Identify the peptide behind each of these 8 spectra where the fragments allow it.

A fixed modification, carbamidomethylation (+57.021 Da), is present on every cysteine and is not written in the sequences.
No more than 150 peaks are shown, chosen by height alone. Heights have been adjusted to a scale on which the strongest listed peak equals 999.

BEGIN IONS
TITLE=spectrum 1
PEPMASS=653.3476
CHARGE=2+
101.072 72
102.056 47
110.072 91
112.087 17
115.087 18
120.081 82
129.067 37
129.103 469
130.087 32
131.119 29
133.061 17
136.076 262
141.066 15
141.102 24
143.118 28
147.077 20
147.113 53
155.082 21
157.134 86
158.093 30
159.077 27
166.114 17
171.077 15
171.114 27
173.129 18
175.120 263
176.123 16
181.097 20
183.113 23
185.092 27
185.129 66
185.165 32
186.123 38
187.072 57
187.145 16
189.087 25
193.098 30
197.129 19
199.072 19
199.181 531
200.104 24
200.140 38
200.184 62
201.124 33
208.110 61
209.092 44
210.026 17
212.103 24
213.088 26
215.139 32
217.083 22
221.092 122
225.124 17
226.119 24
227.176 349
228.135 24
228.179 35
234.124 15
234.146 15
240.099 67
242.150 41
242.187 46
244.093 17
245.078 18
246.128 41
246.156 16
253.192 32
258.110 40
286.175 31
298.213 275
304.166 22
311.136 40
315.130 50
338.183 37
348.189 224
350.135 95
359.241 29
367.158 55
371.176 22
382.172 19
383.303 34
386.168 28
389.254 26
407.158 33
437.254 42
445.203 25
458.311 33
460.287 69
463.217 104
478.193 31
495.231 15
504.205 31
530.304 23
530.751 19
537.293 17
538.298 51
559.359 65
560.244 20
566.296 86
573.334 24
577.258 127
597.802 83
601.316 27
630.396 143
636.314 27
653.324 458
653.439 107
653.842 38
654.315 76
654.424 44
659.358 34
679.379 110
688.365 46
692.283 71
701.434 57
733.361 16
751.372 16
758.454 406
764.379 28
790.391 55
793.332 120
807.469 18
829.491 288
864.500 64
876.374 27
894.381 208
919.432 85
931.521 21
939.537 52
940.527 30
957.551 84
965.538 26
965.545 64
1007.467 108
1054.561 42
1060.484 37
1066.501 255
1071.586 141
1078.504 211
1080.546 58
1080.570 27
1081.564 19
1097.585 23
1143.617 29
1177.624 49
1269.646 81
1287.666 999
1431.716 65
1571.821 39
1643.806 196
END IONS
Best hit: QPDTGKIEVYR (prob. 0.90)
Assignments:
y1 175.120
immonium Y 136.076
y5 679.379
y4 566.296
a1 101.072
y7 864.500
b2-H2O 208.110
y10 1177.624
immonium E 102.056
b2-NH3 209.092
y3 437.254
y2 338.183
y1-NH3 158.093
y9 1080.570
y8 965.538
b2 226.119
y9 13C 1081.564
y6 807.469
immonium R-NH3 112.087
y1 13C 176.123

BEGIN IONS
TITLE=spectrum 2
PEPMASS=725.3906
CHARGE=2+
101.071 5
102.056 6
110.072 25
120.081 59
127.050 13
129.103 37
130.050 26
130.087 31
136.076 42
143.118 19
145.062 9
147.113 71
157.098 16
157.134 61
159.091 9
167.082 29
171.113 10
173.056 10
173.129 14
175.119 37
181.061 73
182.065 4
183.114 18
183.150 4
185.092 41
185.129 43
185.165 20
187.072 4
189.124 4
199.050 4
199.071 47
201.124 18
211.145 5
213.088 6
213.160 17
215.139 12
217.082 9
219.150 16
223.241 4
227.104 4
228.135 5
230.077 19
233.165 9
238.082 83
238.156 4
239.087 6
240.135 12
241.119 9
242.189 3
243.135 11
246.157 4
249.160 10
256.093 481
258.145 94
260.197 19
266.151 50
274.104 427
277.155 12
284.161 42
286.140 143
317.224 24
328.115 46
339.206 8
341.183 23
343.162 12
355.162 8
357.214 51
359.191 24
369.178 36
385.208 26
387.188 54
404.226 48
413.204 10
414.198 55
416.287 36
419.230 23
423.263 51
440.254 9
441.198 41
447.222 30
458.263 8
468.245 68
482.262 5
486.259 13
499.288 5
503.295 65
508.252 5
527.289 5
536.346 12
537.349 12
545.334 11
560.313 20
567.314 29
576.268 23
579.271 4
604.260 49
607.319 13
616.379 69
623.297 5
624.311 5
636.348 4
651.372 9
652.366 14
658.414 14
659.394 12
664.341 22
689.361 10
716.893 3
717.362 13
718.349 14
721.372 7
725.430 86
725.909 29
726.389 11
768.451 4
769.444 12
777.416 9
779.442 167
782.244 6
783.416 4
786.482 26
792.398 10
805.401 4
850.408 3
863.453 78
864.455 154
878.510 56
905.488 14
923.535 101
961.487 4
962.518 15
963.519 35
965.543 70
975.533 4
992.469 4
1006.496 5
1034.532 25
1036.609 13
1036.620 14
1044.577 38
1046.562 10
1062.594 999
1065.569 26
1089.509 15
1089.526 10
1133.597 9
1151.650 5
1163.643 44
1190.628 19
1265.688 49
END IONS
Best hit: GLDTVSPYKGQRK via the M+1 peak (prob. 0.95)
Assignments:
y9 1062.594
y6 779.442
b3 286.140
a3 258.145
y1 147.113
y5 616.379
b5-H2O 468.245
b4 387.188
y10 1163.643
immonium Y 136.076
y9-H2O 1044.577
y1-H2O 129.103
b4-H2O 369.178
y8 963.519
y1-NH3 130.087
internal VSPY 447.222
a4 359.191
a2 143.118
b5 486.259
b2 171.113
immonium Q 101.071
y8++ 482.262
b9 961.487

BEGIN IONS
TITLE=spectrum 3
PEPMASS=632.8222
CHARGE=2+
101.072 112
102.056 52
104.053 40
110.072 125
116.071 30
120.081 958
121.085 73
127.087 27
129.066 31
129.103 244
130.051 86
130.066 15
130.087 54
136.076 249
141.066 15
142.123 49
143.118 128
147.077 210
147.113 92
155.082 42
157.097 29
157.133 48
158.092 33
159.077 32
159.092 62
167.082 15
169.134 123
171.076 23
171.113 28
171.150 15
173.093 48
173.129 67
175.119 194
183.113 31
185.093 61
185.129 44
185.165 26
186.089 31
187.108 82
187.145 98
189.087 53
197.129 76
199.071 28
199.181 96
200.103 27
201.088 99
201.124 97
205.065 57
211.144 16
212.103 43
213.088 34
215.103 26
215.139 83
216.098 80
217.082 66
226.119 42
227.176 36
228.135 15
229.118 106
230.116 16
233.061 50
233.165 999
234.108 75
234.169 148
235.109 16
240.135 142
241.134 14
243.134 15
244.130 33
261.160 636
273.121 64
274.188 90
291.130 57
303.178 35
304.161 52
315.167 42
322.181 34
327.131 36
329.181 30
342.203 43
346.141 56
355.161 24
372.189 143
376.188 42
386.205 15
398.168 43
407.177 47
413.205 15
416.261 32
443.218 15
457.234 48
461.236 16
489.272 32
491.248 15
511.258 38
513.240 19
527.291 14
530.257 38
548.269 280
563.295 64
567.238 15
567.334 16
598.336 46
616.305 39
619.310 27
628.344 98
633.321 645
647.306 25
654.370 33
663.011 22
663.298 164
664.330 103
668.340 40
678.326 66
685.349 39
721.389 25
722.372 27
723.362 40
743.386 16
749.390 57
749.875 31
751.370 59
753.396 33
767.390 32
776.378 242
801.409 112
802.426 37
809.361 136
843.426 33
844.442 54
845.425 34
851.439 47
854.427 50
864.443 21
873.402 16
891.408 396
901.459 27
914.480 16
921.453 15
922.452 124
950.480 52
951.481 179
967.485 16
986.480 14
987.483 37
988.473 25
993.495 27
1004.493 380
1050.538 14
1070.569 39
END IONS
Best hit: FLIDLDGTT[+27.9949]NK (prob. 0.50) / FLIDLDGT[+27.9949]TNK (prob. 0.25) / anything else (prob. 0.25)
Assignments, taking the likeliest candidate:
a2 233.165
immonium F 120.081
b2 261.160
y8 891.408
b9 1004.493
y5 548.269
y1-H2O 129.103
y7 776.378
y6 663.298
a2 13C 234.169
y3-H2O 372.189
internal ID 229.118
internal ID-CO 201.124
internal LI-CO 199.181
y1 147.113
immonium F 13C 121.085
y1-NH3 130.087
internal IDLD 457.234
internal LID 342.203
y5-H2O 530.257
internal LI 227.176
y2-NH3 244.130
internal GT 159.077
b4 489.272
y8-H2O 873.402
internal GT-H2O 141.066
y4 491.248
b9-H2O 986.480

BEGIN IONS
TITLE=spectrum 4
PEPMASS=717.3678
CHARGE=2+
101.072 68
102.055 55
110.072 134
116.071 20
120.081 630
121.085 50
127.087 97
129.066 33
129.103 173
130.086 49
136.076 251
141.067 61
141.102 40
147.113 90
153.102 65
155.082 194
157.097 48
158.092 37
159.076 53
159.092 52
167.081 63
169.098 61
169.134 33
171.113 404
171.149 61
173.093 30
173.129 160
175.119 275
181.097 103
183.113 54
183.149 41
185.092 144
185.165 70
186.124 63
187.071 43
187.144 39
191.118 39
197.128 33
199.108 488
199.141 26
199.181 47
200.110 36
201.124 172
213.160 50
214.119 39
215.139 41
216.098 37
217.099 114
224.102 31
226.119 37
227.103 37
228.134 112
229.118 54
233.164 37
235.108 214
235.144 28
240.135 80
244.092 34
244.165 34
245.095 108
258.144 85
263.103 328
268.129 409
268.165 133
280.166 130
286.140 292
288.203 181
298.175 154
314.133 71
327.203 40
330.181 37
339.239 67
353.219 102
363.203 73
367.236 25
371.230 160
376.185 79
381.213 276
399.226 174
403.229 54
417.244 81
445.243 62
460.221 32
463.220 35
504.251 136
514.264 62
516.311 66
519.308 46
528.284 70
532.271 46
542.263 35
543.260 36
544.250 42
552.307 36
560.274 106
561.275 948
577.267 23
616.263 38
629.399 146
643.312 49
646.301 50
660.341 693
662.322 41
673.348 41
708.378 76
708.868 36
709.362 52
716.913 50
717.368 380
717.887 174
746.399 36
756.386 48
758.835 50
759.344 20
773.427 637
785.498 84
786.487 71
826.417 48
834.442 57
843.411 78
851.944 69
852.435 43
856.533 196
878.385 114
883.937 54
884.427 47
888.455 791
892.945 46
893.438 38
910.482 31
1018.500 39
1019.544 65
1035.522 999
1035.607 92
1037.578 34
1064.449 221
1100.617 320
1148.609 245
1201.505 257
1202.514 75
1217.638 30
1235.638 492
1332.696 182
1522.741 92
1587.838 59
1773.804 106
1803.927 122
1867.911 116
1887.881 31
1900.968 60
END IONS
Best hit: TPSLFDLVGSQNR (prob. 0.99)
Assignments:
y9 1035.522
y5 561.275
y8 888.455
y6 660.341
y7 773.427
immonium F 120.081
y11 1235.638
b2 199.108
b3-H2O 268.129
a2 171.113
internal FD 263.103
b3 286.140
b4-H2O 381.213
y1 175.119
y10 1148.609
internal FD-CO 235.108
y12 1332.696
b4 399.226
internal VG-CO 129.103
internal SL 201.124
internal SL-CO 173.129
a4 371.230
internal PSL 298.175
internal PS 185.092
y4 504.251
internal PSL-H2O 280.166
internal PSLFD 560.274
b2-H2O 181.097
a3 258.144
internal LFD 376.185
b5-H2O 528.284
internal LV-CO 185.165
immonium Q 101.072
internal PS-H2O 167.081
internal PSLF 445.243
internal DL 229.118
internal SL-H2O 183.113
immonium F 13C 121.085
internal LV 213.160
b6-H2O 643.312
b7-H2O 756.386
internal VG 157.097
y5-NH3 544.250
y9-NH3 1018.500
internal SQ 216.098
y1-NH3 158.092
b2 13C 200.110
y5-H2O 543.260
internal SLFD 463.220
y11-H2O 1217.638

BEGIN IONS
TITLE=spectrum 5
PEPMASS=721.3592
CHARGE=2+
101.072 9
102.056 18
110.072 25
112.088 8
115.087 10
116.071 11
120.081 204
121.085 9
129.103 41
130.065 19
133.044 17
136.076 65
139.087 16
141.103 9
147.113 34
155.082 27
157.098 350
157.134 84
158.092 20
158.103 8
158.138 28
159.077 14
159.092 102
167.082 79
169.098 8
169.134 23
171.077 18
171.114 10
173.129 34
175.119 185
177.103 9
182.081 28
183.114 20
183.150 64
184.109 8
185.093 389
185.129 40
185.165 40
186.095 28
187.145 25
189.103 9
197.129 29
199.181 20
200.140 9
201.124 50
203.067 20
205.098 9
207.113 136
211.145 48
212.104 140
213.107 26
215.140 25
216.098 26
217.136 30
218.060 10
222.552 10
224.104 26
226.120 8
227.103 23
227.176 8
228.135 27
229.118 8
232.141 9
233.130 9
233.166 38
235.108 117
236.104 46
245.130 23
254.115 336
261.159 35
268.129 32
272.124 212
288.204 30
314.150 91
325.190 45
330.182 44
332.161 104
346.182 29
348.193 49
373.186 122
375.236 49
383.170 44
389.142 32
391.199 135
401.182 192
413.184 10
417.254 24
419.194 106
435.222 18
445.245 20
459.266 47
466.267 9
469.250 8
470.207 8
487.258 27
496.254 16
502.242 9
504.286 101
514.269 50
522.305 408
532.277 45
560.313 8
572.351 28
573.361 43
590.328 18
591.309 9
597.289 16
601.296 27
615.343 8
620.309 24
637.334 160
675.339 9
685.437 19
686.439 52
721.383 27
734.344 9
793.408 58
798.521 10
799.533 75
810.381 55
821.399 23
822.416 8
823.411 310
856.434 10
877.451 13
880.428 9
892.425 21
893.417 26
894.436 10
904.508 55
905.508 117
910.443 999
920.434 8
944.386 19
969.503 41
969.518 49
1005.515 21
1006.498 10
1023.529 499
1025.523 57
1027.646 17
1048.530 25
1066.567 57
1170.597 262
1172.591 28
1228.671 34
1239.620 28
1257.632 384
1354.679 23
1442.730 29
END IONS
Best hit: SPSFLSWDFSLR (prob. 0.99)
Assignments:
y7 910.443
y8 1023.529
y4 522.305
b2 185.093
y10 1257.632
a2 157.098
b3-H2O 254.115
y6 823.411
y9 1170.597
b3 272.124
immonium F 120.081
b4-H2O 401.182
y1 175.119
y5 637.334
internal SF-CO 207.113
a4 391.199
internal SF 235.108
b4 419.194
internal PSF 332.161
immonium W 159.092
a5 504.286
internal PSF-H2O 314.150
b2-H2O 167.082
internal LS 201.124
b5-H2O 514.269
internal SFL 348.193
y3 375.236
b5 532.277
internal SFL-H2O 330.182
internal FL-CO 233.166
internal FL 261.159
internal LS-CO 173.129
y2 288.204
y10-H2O 1239.620
b2 13C 186.095
b6-H2O 601.296
y7-NH3 893.417
y5-NH3 620.309
y11 1354.679
y8-H2O 1005.515
y7-H2O 892.425
y1-NH3 158.092
internal PSFL 445.245
internal LS-H2O 183.114
internal SFLS 435.222
y8-NH3 1006.498
immonium F 13C 121.085
a2 13C 158.103
immonium R-NH3 112.088

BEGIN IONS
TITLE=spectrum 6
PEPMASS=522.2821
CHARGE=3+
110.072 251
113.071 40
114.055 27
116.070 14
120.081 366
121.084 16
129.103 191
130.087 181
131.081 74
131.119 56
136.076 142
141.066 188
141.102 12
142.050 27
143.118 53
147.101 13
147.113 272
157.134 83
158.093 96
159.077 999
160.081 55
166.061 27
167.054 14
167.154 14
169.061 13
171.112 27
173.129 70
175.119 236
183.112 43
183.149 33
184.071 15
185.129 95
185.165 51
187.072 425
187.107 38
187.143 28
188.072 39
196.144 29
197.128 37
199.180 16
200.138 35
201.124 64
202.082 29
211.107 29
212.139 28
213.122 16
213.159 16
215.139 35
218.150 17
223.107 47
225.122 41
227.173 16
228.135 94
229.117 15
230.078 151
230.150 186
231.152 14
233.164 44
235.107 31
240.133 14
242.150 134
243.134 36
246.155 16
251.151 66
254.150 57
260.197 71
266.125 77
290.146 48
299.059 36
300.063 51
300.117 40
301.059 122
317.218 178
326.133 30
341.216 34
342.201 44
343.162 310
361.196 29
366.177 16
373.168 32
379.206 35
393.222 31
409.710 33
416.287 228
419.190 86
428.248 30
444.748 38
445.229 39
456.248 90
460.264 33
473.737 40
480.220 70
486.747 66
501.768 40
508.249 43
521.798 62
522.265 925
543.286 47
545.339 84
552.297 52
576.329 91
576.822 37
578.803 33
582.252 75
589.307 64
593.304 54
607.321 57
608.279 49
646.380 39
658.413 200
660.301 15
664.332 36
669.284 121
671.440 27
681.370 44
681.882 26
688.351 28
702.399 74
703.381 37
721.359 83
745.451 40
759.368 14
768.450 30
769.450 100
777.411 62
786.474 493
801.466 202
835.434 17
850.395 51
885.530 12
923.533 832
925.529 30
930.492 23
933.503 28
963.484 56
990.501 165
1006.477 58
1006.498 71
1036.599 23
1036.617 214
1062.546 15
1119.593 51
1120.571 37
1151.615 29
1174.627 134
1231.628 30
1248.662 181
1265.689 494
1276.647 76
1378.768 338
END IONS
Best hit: DALNDIHQLEVGIK (prob. 0.99)
Assignments:
a2 159.077
y8 923.533
y11 1265.689
y7 786.474
b2 187.072
y12 1378.768
internal LND 343.162
y1 147.113
immonium H 110.072
y4 416.287
y9 1036.617
y6 658.413
y1-H2O 129.103
y1-NH3 130.087
y11-NH3 1248.662
y3 317.218
internal ND 230.078
internal QL 242.150
y7-NH3 769.450
internal AL 185.129
internal LN 228.135
y10++ 576.329
internal LNDI 456.248
y5 545.339
internal AL-CO 157.134
internal HQ 266.125
y2 260.197
internal NDIH 480.220
internal IH 251.151
internal DI-CO 201.124
a2 13C 160.081
internal GI-CO 143.118
y12-NH3++ 681.370
internal LEV 342.201
internal HQLE 508.249
internal LE-H2O 225.122
internal LE 243.134
internal LE-CO 215.139
internal LN-CO 200.138
y12+++ 460.264
internal ND-CO 202.082
internal GI 171.112
internal DIH 366.177
internal DI 229.117
b2-H2O 169.061

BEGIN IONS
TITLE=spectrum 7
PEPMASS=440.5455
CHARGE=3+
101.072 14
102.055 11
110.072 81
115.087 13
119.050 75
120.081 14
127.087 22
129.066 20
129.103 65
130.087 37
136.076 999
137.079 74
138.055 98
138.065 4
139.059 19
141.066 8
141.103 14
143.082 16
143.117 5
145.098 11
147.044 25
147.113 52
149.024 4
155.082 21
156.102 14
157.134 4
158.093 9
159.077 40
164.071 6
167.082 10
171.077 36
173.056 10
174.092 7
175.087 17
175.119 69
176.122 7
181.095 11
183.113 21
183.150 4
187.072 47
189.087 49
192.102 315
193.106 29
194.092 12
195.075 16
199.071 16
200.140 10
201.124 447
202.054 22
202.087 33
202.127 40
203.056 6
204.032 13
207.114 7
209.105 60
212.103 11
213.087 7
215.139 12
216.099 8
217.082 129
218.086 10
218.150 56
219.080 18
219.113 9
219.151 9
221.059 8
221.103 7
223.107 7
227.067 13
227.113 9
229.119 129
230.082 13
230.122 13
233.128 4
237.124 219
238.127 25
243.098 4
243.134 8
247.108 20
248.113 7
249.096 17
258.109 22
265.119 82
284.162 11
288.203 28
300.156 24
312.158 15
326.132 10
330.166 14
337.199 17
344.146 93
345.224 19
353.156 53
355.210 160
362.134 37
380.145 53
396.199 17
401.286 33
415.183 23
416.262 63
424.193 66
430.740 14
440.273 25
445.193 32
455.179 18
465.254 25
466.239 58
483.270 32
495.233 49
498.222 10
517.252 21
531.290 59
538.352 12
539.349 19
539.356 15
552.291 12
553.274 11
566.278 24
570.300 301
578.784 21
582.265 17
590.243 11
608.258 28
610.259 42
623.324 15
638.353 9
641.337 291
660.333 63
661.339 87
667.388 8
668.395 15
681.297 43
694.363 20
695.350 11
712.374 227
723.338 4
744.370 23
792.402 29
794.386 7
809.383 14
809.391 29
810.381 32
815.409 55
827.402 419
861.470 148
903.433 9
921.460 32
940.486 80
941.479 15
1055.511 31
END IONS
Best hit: YTDIDAASQHAK (prob. 0.99)
Assignments:
immonium Y 136.076
y2-NH3 201.124
y8 827.402
y5 570.300
y6 641.337
y7 712.374
a2 237.124
y3 355.210
internal DI 229.119
internal TD 217.082
internal DID 344.146
b2 265.119
immonium H 110.072
y9 940.486
immonium Y 13C 137.079
internal ASQH 424.193
y1-H2O 129.103
internal HA 209.105
y4-NH3 466.239
y2 218.150
internal SQH 353.156
b3 380.145
y1 147.113
internal TD-CO 189.087
internal DA 187.072
y2-NH3 13C 202.127
internal AS 159.077
b3-H2O 362.134
y1-NH3 130.087
internal TDID 445.193
y4 483.270
y8-NH3 810.381
y10 1055.511
y8-H2O 809.391
b5 608.258
y4-H2O 465.254
a2 13C 238.127
internal IDA 300.156
internal DIDA 415.183
internal DAA 258.109
y11++ 578.784
b2-H2O 247.108
y7-H2O 694.363
y3-H2O 337.199
internal TD-H2O 199.071
internal AA 143.082
internal TDI-H2O 312.158
y6-H2O 623.324
internal TDI 330.166
immonium Q 101.072
internal AA-CO 115.087
internal DI 13C 230.122
y5-H2O 552.291
y7-NH3 695.350
y5-NH3 553.274
b5-H2O 590.243
y2-H2O 200.140
internal TD 13C 218.086
y2 13C 219.151
internal AS-H2O 141.066
internal SQ 216.099
b2-H2O 13C 248.113

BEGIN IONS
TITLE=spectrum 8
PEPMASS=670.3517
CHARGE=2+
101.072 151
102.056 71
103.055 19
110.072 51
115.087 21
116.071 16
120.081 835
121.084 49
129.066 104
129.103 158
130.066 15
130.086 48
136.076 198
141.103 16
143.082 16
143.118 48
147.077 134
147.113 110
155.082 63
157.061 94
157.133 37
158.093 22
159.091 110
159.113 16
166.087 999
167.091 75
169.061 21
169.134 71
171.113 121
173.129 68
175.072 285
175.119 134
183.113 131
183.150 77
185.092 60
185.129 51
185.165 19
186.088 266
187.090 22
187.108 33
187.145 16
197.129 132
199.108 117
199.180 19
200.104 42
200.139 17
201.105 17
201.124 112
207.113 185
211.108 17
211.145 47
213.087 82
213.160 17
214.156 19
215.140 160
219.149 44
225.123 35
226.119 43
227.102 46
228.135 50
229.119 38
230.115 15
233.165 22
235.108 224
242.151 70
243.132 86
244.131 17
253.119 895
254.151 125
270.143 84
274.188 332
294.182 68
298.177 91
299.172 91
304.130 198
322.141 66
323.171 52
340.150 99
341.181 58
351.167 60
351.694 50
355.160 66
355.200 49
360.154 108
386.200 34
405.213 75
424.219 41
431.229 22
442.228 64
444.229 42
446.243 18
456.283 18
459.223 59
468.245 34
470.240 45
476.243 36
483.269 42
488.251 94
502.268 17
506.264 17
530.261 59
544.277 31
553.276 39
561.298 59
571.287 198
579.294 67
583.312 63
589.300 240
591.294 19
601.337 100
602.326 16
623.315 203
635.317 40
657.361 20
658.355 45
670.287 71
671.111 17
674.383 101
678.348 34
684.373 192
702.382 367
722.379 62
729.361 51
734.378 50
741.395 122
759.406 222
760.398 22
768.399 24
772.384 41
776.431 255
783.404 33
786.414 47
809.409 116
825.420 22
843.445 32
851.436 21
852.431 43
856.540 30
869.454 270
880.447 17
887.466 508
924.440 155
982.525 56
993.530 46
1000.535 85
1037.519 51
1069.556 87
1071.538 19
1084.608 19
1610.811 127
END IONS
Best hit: TPVGSFLGQLSSF (prob. 0.99)
Assignments:
y1 166.087
y2 253.119
immonium F 120.081
b9 887.466
b7 702.382
internal SS 175.072
b9-H2O 869.454
internal GQ 186.088
b6 589.300
y2-H2O 235.108
b8 759.406
b6-H2O 571.287
b7-H2O 684.373
immonium Q 101.072
internal SS-CO 147.077
internal PV 197.129
internal LS-H2O 183.113
internal PVG 254.151
b8-H2O 741.395
a2 171.113
b2 199.108
internal LS 201.124
internal PVGSFL 601.337
y3 340.150
internal PVGSF 488.251
internal SS-H2O 157.061
internal LGQ 299.172
b3 298.177
y1 13C 167.091
internal GSFL 405.213
internal PV-CO 169.134
internal QL 242.151
internal LS-CO 173.129
y3-H2O 322.141
b5 442.228
internal PVGS 341.181
y7-NH3 734.378
b4 355.200
immonium F 13C 121.084
internal VGS-H2O 226.119
b5-H2O 424.219
internal GQ 13C 187.090
internal GQ-CO 158.093
internal QL-CO 214.156
internal FLGQ 446.243
internal VGS 244.131

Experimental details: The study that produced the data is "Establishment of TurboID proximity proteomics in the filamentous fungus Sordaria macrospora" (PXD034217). Sample species: Sordaria macrospora. Proteins were digested with trypsin. Data acquired on Q Exactive HF. Where isotope peaks gave a fragment's charge, it was converted to its singly charged m/z.